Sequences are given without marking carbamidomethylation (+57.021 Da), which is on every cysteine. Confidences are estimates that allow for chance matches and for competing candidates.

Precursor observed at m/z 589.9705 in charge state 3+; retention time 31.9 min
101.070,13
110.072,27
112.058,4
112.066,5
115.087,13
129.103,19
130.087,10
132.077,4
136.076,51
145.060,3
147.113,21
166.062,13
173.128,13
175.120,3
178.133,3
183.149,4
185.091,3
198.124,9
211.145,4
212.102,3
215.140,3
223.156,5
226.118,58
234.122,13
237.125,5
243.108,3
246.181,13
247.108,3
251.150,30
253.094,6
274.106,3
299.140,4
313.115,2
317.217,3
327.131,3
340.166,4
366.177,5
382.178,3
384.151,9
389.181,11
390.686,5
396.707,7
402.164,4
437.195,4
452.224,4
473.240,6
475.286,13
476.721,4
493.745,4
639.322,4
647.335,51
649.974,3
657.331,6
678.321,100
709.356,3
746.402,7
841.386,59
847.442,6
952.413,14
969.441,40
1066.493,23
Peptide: LHDKYYTTVGN[Deamidated]GTAVK
Certainty: 0.98
Monoisotopic mass: 1766.8839 Da
Mass error: +3.3 ppm
Share of listed intensity explained: 34%
Cleavages seen: 9 of 15
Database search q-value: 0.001
From protein: Glycine reductase complex selenoprotein GrdB2 (TPE_2133, S5ZPS2)
Location: 306-321
Observed mass: 1766.890 Da
Fragment matches:
101.070,13 "none"
110.072,27 "imm. H"
112.058,4 "none"
112.066,5 "none"
115.087,13 "none"
129.103,19 "y1-H2O"
130.087,10 "y1-NH3"
132.077,4 "none"
136.076,51 "imm. Y"
145.060,3 "none"
147.113,21 "y1"
166.062,13 "none"
173.128,13 "none"
175.120,3 "none"
178.133,3 "none"
183.149,4 "none"
185.091,3 "none"
198.124,9 "none"
211.145,4 "none"
212.102,3 "none"
215.140,3 "none"
223.156,5 "a2"
226.118,58 "none"
234.122,13 "none"
237.125,5 "none"
243.108,3 "none"
246.181,13 "y2"
247.108,3 "none"
251.150,30 "b2"
253.094,6 "none"
274.106,3 "none"
299.140,4 "none"
313.115,2 "none"
317.217,3 "y3"
327.131,3 "none"
340.166,4 "none"
366.177,5 "b3"
382.178,3 "none"
384.151,9 "none"
389.181,11 "none"
390.686,5 "none"
396.707,7 "none"
402.164,4 "none"
437.195,4 "none"
452.224,4 "b7-H2O^2+"
473.240,6 "none"
475.286,13 "y5"
476.721,4 "none"
493.745,4 "none"
639.322,4 "b5-H2O"
647.335,51 "y7"
649.974,3 "none"
657.331,6 "b5"
678.321,100 "none"
709.356,3 "none"
746.402,7 "y8"
841.386,59 "none"
847.442,6 "none"
952.413,14 "none"
969.441,40 "none"
1066.493,23 "none"

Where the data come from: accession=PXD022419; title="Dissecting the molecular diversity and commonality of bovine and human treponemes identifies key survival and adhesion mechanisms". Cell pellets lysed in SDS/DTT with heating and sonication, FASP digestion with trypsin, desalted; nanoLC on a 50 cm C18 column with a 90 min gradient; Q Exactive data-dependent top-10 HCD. Sample conditions: organism: Treponema pedis; material: cell pellet. Protein digestion was performed with trypsin. Instrument for these spectra: Q Exactive.